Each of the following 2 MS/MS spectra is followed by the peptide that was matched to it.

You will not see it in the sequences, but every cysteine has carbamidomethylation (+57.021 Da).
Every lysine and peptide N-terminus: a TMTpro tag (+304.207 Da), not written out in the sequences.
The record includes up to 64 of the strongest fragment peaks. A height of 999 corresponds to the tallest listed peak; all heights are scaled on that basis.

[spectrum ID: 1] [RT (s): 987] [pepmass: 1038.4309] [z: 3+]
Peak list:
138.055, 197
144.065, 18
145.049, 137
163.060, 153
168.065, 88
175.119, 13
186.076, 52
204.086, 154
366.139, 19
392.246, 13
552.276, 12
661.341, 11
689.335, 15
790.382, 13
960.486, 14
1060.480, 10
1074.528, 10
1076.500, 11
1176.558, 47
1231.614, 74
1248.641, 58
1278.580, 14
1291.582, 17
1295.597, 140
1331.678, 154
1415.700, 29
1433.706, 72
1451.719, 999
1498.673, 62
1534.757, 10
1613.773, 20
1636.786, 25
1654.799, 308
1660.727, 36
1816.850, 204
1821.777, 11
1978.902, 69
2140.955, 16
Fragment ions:
175.119 y1
392.246 b1
552.276 b2
689.335 b3
790.382 b4
960.486 b6
1074.528 b7
661.341 a3
138.055 HexNAc fragment oxonium
144.065 HexNAc fragment oxonium
168.065 HexNAc-2H2O oxonium
186.076 HexNAc-H2O oxonium
204.086 HexNAc oxonium
366.139 HexHexNAc oxonium
1248.641 Y0
1451.719 Y1
1654.799 Y2
1816.850 Y3
1978.902 Y4
2140.955 Y5
Potential peptides:
- SCHTGIN(HexNAc2Hex9)R: 0.90
Error: +0.1 ppm; Cleavages seen: 6 of 7; Protein match: Melanotransferrin (Meltf, Q9R0R1); Order taken from the database: G5-I6

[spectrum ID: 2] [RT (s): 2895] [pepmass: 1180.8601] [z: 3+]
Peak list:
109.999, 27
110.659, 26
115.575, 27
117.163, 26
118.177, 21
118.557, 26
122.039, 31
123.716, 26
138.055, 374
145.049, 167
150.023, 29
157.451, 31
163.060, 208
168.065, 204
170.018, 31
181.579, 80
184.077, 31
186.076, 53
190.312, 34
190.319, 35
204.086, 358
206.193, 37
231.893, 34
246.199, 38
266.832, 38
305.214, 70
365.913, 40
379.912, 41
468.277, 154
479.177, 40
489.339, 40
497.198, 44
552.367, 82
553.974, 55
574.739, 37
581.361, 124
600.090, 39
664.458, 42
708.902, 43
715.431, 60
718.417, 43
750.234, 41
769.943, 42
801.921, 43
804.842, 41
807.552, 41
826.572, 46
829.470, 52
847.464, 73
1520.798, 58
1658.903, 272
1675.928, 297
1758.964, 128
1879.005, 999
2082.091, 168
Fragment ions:
552.367 y2
715.431 y3
829.470 y4
468.277 b1
581.361 b2
718.417 b3
847.464 b4
138.055 HexNAc fragment oxonium
168.065 HexNAc-2H2O oxonium
186.076 HexNAc-H2O oxonium
204.086 HexNAc oxonium
1675.928 Y0
1879.005 Y1
2082.091 Y2
305.214 tag ion
Potential peptides:
- YIHEN(HexNAc2Hex9)YTK: 0.90
Error: +0.5 ppm; Cleavages seen: 6 of 7; Order taken from the database: T7-K8

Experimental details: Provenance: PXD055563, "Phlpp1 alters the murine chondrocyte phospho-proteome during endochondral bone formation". Source organism: Mus musculus. The study asks whether the phosphatases Phlpp1 and Phlpp2 regulate endochondral ossification and how their loss changes chondrocyte signaling. Chondrocytes from wild type, Phlpp1-/-, Phlpp2-/- and Phlpp1/2 double knockout mice were profiled by TMTpro-multiplexed total and phospho-proteomics, alongside transcriptomics. Conditions of this sample: material: chondrocytes; extract: total protein (unenriched); fraction: 03. Peptides were produced with trypsin as the protease. Instrument for these spectra: Orbitrap Fusion Lumos.